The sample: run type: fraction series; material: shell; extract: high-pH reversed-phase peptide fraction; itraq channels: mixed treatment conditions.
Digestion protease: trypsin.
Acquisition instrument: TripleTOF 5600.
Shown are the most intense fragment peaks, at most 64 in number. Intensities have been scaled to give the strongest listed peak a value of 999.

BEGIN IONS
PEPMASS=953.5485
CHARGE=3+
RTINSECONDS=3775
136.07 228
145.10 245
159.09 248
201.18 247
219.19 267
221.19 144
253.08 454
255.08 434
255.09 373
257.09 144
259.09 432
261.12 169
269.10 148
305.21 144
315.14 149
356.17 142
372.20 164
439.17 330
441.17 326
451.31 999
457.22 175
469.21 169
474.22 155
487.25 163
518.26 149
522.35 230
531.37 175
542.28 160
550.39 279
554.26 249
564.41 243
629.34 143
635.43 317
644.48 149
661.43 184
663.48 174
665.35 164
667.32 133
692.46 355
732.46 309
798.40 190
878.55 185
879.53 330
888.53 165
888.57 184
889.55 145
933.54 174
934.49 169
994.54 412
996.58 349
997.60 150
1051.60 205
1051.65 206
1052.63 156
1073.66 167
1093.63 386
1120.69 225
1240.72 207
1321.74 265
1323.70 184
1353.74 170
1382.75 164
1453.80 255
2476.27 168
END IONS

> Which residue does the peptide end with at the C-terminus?
The residue is lysine (K).

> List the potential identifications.
[+304.2054]-LLIEDYPYAADGLEIWGAIK[+304.2054]
ID confidence: 0.99
Alternative assignments: none found

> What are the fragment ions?
159.09 Imm-W; 305.21 intact tag; 315.14 int WGA; 451.31 y1; 531.37 b2; 564.41 y2; 635.43 y3; 644.48 b3; 692.46 y4; 878.55 y5; 888.53 b5; 1051.60 b6; 1120.69 y7; 1382.75 b9; 1453.80 b10

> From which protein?
Lipoxygenase (Ahy_B09g095845, A0A444XH89), residues 631 to 650 (shared; other genes: 1).

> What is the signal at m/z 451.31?
At m/z 451.31 the ion is y1, which denotes the last residue (K), charge 1+.